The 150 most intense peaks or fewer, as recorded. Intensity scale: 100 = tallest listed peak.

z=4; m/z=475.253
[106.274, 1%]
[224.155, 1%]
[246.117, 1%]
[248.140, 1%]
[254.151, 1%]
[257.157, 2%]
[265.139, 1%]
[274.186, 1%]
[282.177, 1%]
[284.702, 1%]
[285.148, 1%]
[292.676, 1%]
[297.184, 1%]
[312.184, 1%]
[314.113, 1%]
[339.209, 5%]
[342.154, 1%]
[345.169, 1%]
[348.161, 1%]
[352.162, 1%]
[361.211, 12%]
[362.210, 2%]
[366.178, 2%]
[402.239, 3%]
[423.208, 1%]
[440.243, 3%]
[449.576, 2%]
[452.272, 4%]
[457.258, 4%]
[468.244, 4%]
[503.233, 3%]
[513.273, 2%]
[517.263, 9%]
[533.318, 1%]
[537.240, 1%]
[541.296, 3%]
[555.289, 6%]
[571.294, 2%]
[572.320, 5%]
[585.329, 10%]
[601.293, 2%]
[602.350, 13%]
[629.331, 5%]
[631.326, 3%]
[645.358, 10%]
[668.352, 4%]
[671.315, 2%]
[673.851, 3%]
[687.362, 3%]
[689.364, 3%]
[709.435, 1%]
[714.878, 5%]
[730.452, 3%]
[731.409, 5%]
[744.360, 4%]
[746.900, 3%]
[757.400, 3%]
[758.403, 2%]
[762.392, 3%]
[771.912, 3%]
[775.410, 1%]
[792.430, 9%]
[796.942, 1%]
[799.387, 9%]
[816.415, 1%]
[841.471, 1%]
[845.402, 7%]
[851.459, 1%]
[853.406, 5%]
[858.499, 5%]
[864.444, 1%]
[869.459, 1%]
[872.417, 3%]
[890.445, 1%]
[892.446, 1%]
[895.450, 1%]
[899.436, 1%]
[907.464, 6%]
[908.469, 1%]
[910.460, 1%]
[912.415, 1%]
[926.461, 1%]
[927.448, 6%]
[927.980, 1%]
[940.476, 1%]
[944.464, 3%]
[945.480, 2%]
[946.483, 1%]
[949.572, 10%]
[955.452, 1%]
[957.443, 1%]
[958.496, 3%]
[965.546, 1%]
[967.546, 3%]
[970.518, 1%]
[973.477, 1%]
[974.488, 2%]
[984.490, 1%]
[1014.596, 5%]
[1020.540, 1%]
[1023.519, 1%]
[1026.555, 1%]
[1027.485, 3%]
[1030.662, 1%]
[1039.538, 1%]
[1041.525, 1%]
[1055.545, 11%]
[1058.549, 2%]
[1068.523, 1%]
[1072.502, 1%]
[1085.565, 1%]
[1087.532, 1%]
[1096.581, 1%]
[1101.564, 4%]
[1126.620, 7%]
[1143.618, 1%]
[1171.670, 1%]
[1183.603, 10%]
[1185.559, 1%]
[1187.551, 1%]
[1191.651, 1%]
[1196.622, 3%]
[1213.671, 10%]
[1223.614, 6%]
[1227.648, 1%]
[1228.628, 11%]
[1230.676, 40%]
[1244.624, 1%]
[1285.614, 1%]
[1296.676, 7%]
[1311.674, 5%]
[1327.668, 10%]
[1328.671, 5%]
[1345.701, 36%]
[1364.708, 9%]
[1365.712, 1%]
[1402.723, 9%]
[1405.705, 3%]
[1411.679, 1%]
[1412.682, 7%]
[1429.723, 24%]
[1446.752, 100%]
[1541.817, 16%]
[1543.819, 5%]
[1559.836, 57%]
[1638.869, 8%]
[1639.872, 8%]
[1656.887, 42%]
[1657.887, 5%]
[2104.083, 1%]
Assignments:
* 274.19 = y2 +VR
* 361.21 = y3 +S
* 602.35 = y5 +QI
* 730.45 = y6 +K
* 858.50 = y7 +Q
* 1014.60 = y8 +R
* 1143.62 = y9 +E
* 572.32 = y9^2
* 1230.68 = y10 +S
* 1345.70 = y11 +D
* 1446.75 = y12 +T
* 1559.84 = y13 +L
* 1656.89 = y14 +P
* 339.21 = b3 +[Acetyl]-AKP
* 452.27 = b4 +L
* 668.35 = b6 +TD
* 1296.68 = b11
* 513.27 = b13^3 +QI
* 257.16 = y2-NH3
* 457.26 = y4-NH3
* 585.33 = y5-NH3
* 292.68 = y5-H2O^2
* 841.47 = y7-NH3
* 1126.62 = y9-NH3
* 1213.67 = y10-NH3
* 1327.67 = y11-H2O
* 1429.72 = y12-NH3
* 714.88 = y12-H2O^2
* 1541.82 = y13-H2O
* 771.91 = y13-NH3^2
* 1638.87 = y14-H2O
* 1639.87 = y14-NH3
* 1023.52 = b9-NH3
* 312.18 = int PLT
* 362.21 = y3 13C
* 1328.67 = y11-H2O 13C
* 1657.89 = y14 13C
Rank 1: [Acetyl]-AKPLTDSERQKQISVR (90%)
Modified residues: acetylation on the N-terminus; Formula: C80H140N26O27; Share of listed intensity explained: 60%; Backbone bonds with an ion: 12 of 15; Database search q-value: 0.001; Observed mass: 1896.983 Da; Order not fixed by the main ion series: A1-K2, Q12-I13, V15-R16

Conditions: Sample source (organism): Rattus norvegicus. Conditions of this sample: material: striatal slice releasate; extract: C18 microbead capture. Protease treatment was omitted before the peptides were measured. Instrument for these spectra: timsTOF Pro 2.